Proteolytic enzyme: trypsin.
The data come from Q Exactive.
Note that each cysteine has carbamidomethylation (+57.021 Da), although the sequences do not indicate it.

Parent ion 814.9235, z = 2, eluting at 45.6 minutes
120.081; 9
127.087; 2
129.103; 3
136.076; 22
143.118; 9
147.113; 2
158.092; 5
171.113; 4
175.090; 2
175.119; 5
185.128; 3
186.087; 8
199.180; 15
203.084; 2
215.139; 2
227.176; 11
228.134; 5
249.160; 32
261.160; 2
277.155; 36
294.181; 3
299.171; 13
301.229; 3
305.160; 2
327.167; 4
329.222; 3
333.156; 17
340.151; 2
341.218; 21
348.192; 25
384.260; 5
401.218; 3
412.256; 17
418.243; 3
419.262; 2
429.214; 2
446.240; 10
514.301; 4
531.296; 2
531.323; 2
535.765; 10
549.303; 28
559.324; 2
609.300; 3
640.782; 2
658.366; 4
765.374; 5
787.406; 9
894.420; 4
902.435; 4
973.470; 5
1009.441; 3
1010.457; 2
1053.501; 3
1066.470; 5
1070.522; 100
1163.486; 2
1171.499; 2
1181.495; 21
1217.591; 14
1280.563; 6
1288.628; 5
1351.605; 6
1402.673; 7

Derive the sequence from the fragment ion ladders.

The uncharged mass of the precursor at m/z 814.9235 (2+) is 1627.832 Da.

y series from the C-terminal end, starting value H2O + H+ (19.018):
y1 175.119: +156.101 = R
y? 658.366: +483.247 = a stretch of undetermined residues
y? 787.406: +129.040 = E
y? 902.435: +115.029 = D
y? 973.470: +71.035 = A
y? 1070.522: +97.052 = P
y? 1217.591: +147.069 = F
y? 1288.628: +71.037 = A
y? 1402.673: +114.045 = N
Subtracting the last y ion from MH+: 226.17 = tentatively L/I + L/I

Reading the b ions from the N-terminus, with a proton (1.007) as the start:
b2 227.176: +226.169 = tentatively L/I + L/I
b3 341.218: +114.042 = N
b4 412.256: +71.038 = A
b5 559.324: +147.068 = F

These steps get as far as [226.169]NAFPADE[483.247]R, leaving the gaps open.

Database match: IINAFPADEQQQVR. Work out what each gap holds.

II accounts for the 226.169 gap (calc. 226.168).
QQQV accounts for the 483.247 gap (calc. 483.244).
Peptide mass: 1627.832 Da (calculated).

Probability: 0.99
What each peak is: immonium F = 120.081, y1-NH3 = 158.092, y1 = 175.119, internal-NA = 186.087, a2 = 199.180, b2 = 227.176, internal-IN = 228.134, internal-INA = 299.171, internal-NAF = 333.156, b3 = 341.218, a4 = 384.260, b4 = 412.256, internal-INAF = 446.240, y9^2 = 535.765, b5 = 559.324, y10^2 = 609.300, y5 = 658.366, y6 = 787.406, y7 = 902.435, y8 = 973.470, y9-NH3 = 1053.501, y9 = 1070.522, y10 = 1217.591, y11 = 1288.628, y12 = 1402.673